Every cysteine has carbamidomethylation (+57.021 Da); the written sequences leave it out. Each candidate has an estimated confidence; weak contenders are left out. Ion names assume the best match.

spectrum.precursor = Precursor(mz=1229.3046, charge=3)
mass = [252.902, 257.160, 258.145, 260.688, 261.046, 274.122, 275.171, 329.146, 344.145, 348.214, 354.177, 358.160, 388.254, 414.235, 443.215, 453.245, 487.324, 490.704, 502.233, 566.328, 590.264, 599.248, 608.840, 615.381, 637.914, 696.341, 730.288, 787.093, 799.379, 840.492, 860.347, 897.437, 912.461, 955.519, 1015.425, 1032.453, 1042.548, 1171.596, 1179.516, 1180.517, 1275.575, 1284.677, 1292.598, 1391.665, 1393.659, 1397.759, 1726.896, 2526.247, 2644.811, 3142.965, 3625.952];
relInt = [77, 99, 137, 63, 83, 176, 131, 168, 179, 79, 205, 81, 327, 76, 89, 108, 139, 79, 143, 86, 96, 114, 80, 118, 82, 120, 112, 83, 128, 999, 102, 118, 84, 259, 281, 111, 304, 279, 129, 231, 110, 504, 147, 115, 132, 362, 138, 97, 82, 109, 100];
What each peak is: 275.171 -> y2 | 388.254 -> y3 | 487.324 -> y4 | 615.381 -> y5 | 840.492 -> y7 | 955.519 -> y8 | 1042.548 -> y9 | 1171.596 -> y10 | 1284.677 -> y11 | 1397.759 -> y12 | 274.122 -> b2 | 502.233 -> b4 | 1032.453 -> b9 | 1179.516 -> b10 | 1292.598 -> b11 | 1391.665 -> b12 | 257.160 -> y2-H2O | 258.145 -> y2-NH3 | 599.248 -> b5-NH3 | 730.288 -> b6-NH3 | 1015.425 -> b9-NH3 | 1275.575 -> b11-NH3 | 329.146 -> DGGV internal | 344.145 -> VDE internal | 354.177 -> PQQ internal | 358.160 -> DEI internal | 443.215 -> VVDE internal | 453.245 -> PQQV internal | 566.328 -> PQQVL internal
Likeliest peptide: CLLDNMEGVFLVVDEIIDGGVILESDPQQVLQK [0.90]
Molecular formula: C162H265N39O54S2; Calculated mass: 3684.8631 Da; Cleavages seen: 16 of 32; Taxon: Dicentrarchus labrax; Measured neutral mass: 3684.892 Da

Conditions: Organism(s): Dicentrarchus labrax. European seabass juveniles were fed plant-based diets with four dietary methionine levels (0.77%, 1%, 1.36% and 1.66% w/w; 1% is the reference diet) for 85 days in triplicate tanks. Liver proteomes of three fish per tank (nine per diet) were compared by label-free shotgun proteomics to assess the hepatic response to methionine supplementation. Recorded for this sample: material: liver; time: 85 days of feeding. Proteolysis: trypsin. Mass spectrometer used: Q Exactive.